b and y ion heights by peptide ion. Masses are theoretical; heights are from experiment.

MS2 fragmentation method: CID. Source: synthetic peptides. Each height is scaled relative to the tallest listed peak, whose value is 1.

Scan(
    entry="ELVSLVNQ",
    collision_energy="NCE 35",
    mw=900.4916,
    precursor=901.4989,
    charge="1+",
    mass_to_charge=[261.12,342.20,360.19,429.23,473.27,542.32,560.30,641.39,659.37,755.43,772.46],
    i=[0.04,0.07,0.10,0.07,0.06,0.51,0.28,1.00,0.14,0.36,0.01],
    annotation=["y2","b3","y3","b4","y4","b5","y5","b6","y6","b7","y7"]
)

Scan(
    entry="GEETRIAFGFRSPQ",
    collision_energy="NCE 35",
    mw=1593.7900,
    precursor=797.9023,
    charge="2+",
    mass_to_charge=[244.13,331.16,487.26,573.26,589.83,632.83,634.33,640.35,676.34,686.35,691.35,704.87,724.87,757.38,769.39,838.42,904.45,909.46,961.47,1022.54,1108.54,1264.64],
    i=[0.03,0.02,0.03,0.09,0.03,0.38,0.05,1.00,0.16,0.04,0.15,0.57,0.12,0.09,0.04,0.14,0.08,0.22,0.05,0.20,0.08,0.01],
    annotation=["y2","y3","y4","b5","y10^2","b11^2","y5","y11^2","b12^2","b6","y6","y12^2","b13^2","b7","y13^2","y7","b8","y8","b9","y9","b10","b11"]
)

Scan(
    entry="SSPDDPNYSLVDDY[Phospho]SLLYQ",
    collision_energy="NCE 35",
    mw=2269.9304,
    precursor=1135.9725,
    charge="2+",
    mass_to_charge=[387.15,423.22,502.18,536.31,623.34,713.27,876.34,963.37,981.40,1076.45,1096.42,1175.52,1195.49,1290.55,1308.58,1395.61,1405.58,1558.67,1648.61,1672.71,1735.64,1769.77,1848.72,1884.79,1961.81],
    i=[0.02,0.06,0.16,0.04,0.08,0.04,0.44,0.18,0.83,0.14,1.00,0.60,0.37,0.21,0.10,0.36,0.04,0.09,0.11,0.04,0.02,0.25,0.17,0.03,0.49],
    annotation=["b4","y3","b5","y4","y5","b7","b8","b9","y7","b10","y8","b11","y9","b12","y10","y11","b13","y12","b14","y13","b15","y14","b16","y15","b17"]
)

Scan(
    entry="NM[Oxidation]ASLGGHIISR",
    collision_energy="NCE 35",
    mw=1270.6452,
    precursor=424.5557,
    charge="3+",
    mass_to_charge=[175.12,244.66,262.15,313.19,333.12,341.70,370.21,375.24,392.67,426.76,449.22,470.27,488.32,505.76,579.31,739.42],
    i=[0.01,0.03,0.16,0.02,0.03,0.03,0.20,0.06,0.25,0.01,0.02,0.42,0.05,1.00,0.03,0.02],
    annotation=["y1","y4^2","y2","y5^2","b3","y6^2","y7^2","y3","b8^2","y8^2","b9^2","y9^2","y4","b10^2","y11^2","y7"]
)

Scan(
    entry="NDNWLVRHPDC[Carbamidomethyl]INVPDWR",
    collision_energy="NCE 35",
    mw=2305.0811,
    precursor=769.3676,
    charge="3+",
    mass_to_charge=[230.08,344.12,361.20,393.70,449.73,476.23,518.26,530.20,566.79,573.28,587.77,624.30,636.30,643.28,672.35,704.31,742.35,760.86,782.88,786.39,817.88,832.41,867.41,888.95,898.45,899.47,915.94,973.45,981.99,1035.51,1039.01,1059.50,1066.49,1096.53,1132.56,1174.53,1247.59,1271.58,1408.64],
    i=[0.05,0.17,0.91,0.02,0.06,0.06,0.14,0.17,0.06,0.74,0.15,0.38,0.68,0.12,0.24,0.55,0.20,1.00,0.50,0.35,0.36,0.70,0.59,0.42,0.21,0.24,0.12,0.92,0.24,0.62,0.21,0.29,0.09,0.14,0.06,0.11,0.03,0.11,0.05],
    annotation=["b2","b3","y2","y6^2","b7^2","y3","b8^2","b4","b9^2","y4","y9^2","b10^2","y10^2","b5","y5","b11^2","b6","b12^2","y12^2","y6","b13^2","y13^2","b14^2","y14^2","b7","y7","b15^2","b16^2","y15^2","b8","y16^2","y8","b17^2","y17^2","b9","y9","b10","y10","y11"]
)

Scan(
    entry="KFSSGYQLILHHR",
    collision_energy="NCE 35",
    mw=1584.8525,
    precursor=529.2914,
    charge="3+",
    mass_to_charge=[175.12,225.12,276.17,281.66,312.18,335.66,338.21,394.75,399.69,449.24,450.23,456.23,458.78,507.26,512.78,540.31,562.32,568.82,569.32,612.34,637.85,655.85,670.32,675.40,706.38,729.39,788.49,798.38,911.46,1024.55,1137.63],
    i=[0.06,0.04,0.04,0.03,0.12,0.01,0.05,0.04,0.05,0.20,0.09,0.09,0.04,0.21,0.41,0.02,0.23,0.03,0.03,0.06,0.06,0.44,0.04,0.10,0.08,1.00,0.06,0.09,0.11,0.03,0.01],
    annotation=["y1","y3^2","b2","y4^2","y2","b6^2","y5^2","y6^2","b7^2","y3","b4","b8^2","y7^2","b5","b9^2","y8^2","y4","y9^2","b10^2","y10^2","b11^2","y11^2","b6","y5","b12^2","y12^2","y6","b7","b8","b9","b10"]
)

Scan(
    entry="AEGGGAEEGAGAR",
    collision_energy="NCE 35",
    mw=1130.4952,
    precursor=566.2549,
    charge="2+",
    mass_to_charge=[175.12,201.09,246.16,258.11,280.64,303.18,315.13,345.16,372.15,374.21,380.68,409.19,431.24,437.70,443.19,466.22,530.74,560.28,572.23,689.32,701.27,758.30,760.36,817.38,829.33,874.40,886.35,931.42,957.39],
    i=[0.09,0.15,0.09,0.09,0.01,0.31,0.07,0.02,0.07,0.08,0.05,0.10,0.54,0.15,0.16,1.00,0.43,0.81,0.01,0.66,0.16,0.06,0.22,0.25,0.12,0.17,0.04,0.85,0.16],
    annotation=["y1","b2","y2","b3","y6^2","y3","b4","y7^2","b5","y4","y8^2","y9^2","y5","y10^2","b6","y11^2","y12^2","y6","b7","y7","b8","b9","y8","y9","b10","y10","b11","y11","b12"]
)

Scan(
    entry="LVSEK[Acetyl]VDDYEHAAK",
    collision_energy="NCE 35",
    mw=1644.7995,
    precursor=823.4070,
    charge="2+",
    mass_to_charge=[289.19,300.19,426.25,429.23,555.29,599.34,609.29,610.79,673.81,698.41,714.84,717.33,718.35,750.35,766.86,813.44,833.38,928.46,948.41,1047.47,1091.53,1217.58,1220.57,1346.62,1357.63,1428.66,1433.65,1499.70],
    i=[0.03,0.02,0.07,0.01,0.07,0.07,0.11,0.01,0.09,0.07,0.03,1.00,0.28,0.02,0.08,0.06,0.13,0.07,0.45,0.32,0.01,0.15,0.03,0.02,0.05,0.06,0.11,0.05],
    annotation=["y3","b3","y4","b4","y5","b5","y10^2","b10^2","y11^2","b6","b12^2","y12^2","y6","b13^2","y13^2","b7","y7","b8","y8","y9","b9","y10","b10","y11","b11","b12","y12","b13"]
)

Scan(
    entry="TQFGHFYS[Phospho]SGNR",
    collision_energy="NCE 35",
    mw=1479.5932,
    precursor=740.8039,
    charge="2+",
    mass_to_charge=[230.11,289.16,346.18,359.67,377.18,382.14,433.22,434.20,441.20,455.68,524.21,524.70,552.72,568.22,571.26,596.73,600.21,626.25,653.75,690.28,718.33,763.28,881.39,910.35,1047.40,1048.39,1104.43,1135.42,1192.45,1251.49,1306.49],
    i=[0.14,0.03,0.10,0.07,0.12,0.05,0.64,0.14,0.05,0.07,0.10,0.19,0.40,0.26,0.44,0.07,0.25,0.81,0.17,0.18,1.00,0.12,0.31,0.29,0.18,0.06,0.18,0.03,0.03,0.19,0.06],
    annotation=["b2","y2","y3","b6^2","b3","y6^2","y4","b4","b7^2","y7^2","y8^2","b8^2","y9^2","b9^2","b5","b10^2","y5","y10^2","b11^2","y11^2","b6","y6","b7","y7","y8","b8","y9","b9","b10","y10","b11"]
)

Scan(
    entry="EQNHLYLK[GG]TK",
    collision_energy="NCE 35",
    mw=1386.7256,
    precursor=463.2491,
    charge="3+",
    mass_to_charge=[147.11,245.65,248.16,302.19,311.65,383.73,393.18,440.27,449.72,490.30,509.21,565.82,570.79,603.38,621.32,622.29,629.85,766.45,879.53,898.44],
    i=[0.02,0.07,0.36,0.24,0.02,0.39,0.03,0.04,0.02,1.00,0.08,0.28,0.02,0.82,0.05,0.03,0.02,0.06,0.01,0.03],
    annotation=["y1","y3^2","y2","y4^2","b5^2","y5^2","b6^2","y6^2","b7^2","y3","b4","y8^2","b8^2","y4","b9^2","b5","y9^2","y5","y6","b7"]
)

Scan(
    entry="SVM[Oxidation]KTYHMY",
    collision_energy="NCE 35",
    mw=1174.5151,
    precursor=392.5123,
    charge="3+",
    mass_to_charge=[182.08,187.11,313.12,334.14,357.65,363.68,421.70,432.21,450.18,462.24,495.21,497.73,544.75,613.24,714.29],
    i=[0.06,0.12,0.05,0.01,0.03,0.03,0.02,0.08,0.01,0.01,1.00,0.13,0.11,0.02,0.01],
    annotation=["y1","b2","y2","b3","y5^2","b6^2","y6^2","b7^2","y3","b4","y7^2","b8^2","y8^2","y4","y5"]
)

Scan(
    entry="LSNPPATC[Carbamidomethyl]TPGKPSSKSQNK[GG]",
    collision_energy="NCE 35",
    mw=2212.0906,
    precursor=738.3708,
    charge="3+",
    mass_to_charge=[261.16,315.17,412.22,495.25,559.30,590.29,636.34,681.36,704.85,766.88,817.40,852.92,892.45,901.45,919.96,942.43,949.97,976.98,989.50,1006.99,1050.51],
    i=[0.01,0.02,0.01,0.01,0.02,0.01,0.05,0.02,0.01,0.03,0.03,0.01,0.01,0.20,0.01,0.03,1.00,0.02,0.04,0.06,0.03],
    annotation=["y1","b3","b4","y8^2","y9^2","y4","y11^2","b7","b14^2","y13^2","y14^2","y15^2","y7","y16^2","b18^2","b9","y17^2","b19^2","y8","y18^2","y19^2"]
)

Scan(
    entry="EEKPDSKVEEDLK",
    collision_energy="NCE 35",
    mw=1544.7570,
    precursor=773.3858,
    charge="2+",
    mass_to_charge=[260.20,375.22,504.27,599.27,633.31,644.34,700.33,708.86,732.38,947.50,1159.58,1171.55,1286.57,1287.68,1399.66],
    i=[0.32,0.05,0.11,0.11,0.11,0.47,0.21,0.37,0.16,0.37,1.00,0.05,0.32,0.16,0.05],
    annotation=["y2","y3","y4","b5","y5","y11^2","b12^2","y12^2","y6","y8","y10","b10","b11","y11","b12"]
)

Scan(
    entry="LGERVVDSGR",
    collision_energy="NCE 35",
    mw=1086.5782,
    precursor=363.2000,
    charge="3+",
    mass_to_charge=[171.11,217.60,232.14,267.14,278.17,319.17,327.70,385.21,394.72,428.73,434.20,456.26,459.24,487.75,533.27,555.32,654.39],
    i=[0.05,0.01,0.02,0.03,0.03,0.14,0.17,0.08,0.06,0.01,0.40,0.01,0.35,1.00,0.03,0.05,0.01],
    annotation=["b2","y4^2","y2","y5^2","b5^2","y3","b6^2","b7^2","y7^2","b8^2","y4","b4","y8^2","y9^2","y5","b5","b6"]
)